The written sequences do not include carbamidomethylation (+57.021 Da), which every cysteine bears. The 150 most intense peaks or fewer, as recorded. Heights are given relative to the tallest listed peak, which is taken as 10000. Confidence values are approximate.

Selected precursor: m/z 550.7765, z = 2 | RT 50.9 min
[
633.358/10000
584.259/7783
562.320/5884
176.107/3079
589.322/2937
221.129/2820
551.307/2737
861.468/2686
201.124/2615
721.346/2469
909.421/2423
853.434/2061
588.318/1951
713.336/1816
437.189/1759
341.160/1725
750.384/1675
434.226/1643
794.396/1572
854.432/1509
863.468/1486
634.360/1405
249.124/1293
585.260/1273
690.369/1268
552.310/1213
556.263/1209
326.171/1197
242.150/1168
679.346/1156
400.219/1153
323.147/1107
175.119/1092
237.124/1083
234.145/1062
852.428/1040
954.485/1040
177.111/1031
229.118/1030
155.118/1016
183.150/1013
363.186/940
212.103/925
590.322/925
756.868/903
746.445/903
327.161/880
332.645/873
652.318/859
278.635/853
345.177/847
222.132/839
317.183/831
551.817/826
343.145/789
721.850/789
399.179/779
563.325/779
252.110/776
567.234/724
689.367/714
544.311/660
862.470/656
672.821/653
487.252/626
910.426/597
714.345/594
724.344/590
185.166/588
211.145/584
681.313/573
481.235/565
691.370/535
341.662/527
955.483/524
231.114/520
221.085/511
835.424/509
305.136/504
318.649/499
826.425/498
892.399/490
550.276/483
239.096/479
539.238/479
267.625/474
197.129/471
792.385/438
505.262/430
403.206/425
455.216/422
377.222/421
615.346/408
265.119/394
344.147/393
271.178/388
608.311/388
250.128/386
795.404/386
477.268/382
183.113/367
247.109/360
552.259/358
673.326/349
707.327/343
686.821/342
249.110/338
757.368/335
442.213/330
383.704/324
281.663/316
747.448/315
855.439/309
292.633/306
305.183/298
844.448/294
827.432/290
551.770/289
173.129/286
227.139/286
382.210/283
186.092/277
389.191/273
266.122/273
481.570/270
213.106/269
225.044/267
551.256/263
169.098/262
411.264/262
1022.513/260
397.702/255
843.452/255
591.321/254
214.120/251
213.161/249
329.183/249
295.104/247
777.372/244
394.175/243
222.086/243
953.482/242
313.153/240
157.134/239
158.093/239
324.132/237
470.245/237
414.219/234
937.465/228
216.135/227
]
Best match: FTYTPNMVK
Est. probability: 90%
Modified residues: none; Elemental formula: C51H77N11O14S; Monoisotopic mass: 1099.5372 Da; Matched intensity: 8%; Bond coverage: 5 of 8; From protein: NADH-cytochrome b5 reductase (CHLRE_03g145547v5, A0A2K3DVA5); Position in protein: 151-159; Species: Chlamydomonas reinhardtii; Neutral mass: 1099.538 Da
Explained peaks: a2 (221.129), y5 (588.318), b2 (249.124), y7 (852.428), a2 M+1 (222.132), y6 (689.367), b2-H2O (231.114), y3 (377.222), b2 M+1 (250.128), b3-H2O (394.175), y8 (953.482)

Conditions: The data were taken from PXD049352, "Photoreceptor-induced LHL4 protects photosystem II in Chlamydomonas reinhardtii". The sample was taken from Chlamydomonas reinhardtii. Mildly lysed cells crosslinked with DMTMM, thylakoids purified and separated by BN-PAGE; LHL4 bands excised, re-crosslinked, in-gel digested; 180 min LC gradient, Orbitrap Exploris 480, stepped HCD, charge 3-8. The proteins underwent trypsin digestion. Analysis was carried out on Orbitrap Exploris 480.